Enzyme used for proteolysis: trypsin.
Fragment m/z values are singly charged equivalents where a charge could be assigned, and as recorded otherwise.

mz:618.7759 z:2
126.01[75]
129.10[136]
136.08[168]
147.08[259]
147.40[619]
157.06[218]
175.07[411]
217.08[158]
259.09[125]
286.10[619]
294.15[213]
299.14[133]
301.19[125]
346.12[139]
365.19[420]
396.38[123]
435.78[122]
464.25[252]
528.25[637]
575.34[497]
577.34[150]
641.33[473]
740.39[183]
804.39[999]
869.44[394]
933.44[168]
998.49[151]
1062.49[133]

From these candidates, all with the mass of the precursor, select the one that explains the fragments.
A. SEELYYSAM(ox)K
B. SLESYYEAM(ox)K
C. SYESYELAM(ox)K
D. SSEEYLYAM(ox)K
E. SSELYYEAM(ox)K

Candidate D: SSEEYLYAM(ox)K.

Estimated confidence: 99%
Fragment annotation:
  804.39 y6
  528.25 y4
  286.10 b3-H2O
  641.33 y5
  365.19 y3
  175.07 b2
  869.44 y7-CH4SO
  147.08 a2
  464.25 y4-CH4SO
  157.06 b2-H2O
  294.15 y2
  136.08 imm Y
  933.44 y7
  217.08 internal SE
  998.49 y8-CH4SO
  346.12 internal SEE
  129.10 y1-H2O
  1062.49 y8
  301.19 y3-CH4SO
  259.09 internal EE